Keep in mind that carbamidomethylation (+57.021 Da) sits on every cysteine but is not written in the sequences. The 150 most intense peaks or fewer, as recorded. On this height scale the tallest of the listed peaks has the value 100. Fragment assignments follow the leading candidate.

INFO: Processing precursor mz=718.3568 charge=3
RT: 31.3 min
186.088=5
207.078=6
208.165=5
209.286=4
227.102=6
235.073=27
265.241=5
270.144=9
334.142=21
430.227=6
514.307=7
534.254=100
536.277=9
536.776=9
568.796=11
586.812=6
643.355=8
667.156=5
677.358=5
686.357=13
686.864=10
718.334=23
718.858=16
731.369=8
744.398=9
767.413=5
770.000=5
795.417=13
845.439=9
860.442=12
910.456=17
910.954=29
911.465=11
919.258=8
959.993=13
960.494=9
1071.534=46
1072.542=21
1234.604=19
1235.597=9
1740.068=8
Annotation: 1071.534 -> y10, 910.954 -> y17 2+ iso1, 235.073 -> b2, 334.142 -> b3, 1072.542 -> y10 iso1, 1234.604 -> y11, 910.456 -> y17 2+, 959.993 -> y18 2+, 795.417 -> y15 2+, 536.277 -> y10 2+, 270.144 -> b3-CH4SO, 1235.597 -> y11 iso1, 845.439 -> y8, 536.776 -> y10 2+ iso1, 960.494 -> y18 2+ iso1, 744.398 -> y7, 643.355 -> y6, 514.307 -> y5, 207.078 -> a2, 227.102 -> int. PE
Best candidate: M(ox)SVTEGGIKYPETTEGGRPK
Posterior probability: 0.90
Modified residues: oxidation on M1
Chemical formula: C91H149N25O33S
Calculated mass: 2152.0470 Da
Precursor error: +0.7 ppm
Intensity explained: 52%
Species: Homo sapiens
Observed mass: 2152.049 Da
Residues whose order the peaks leave open: M1-S2, T4-E5, G6-K9, P11-E12, G16-K20

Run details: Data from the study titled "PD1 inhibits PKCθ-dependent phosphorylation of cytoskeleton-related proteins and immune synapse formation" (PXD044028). Organism(s): Homo sapiens. Sample details: material: primary CD4 T cells; extract: anti-PKCθ immunoprecipitation. Proteins were cut into peptides with trypsin.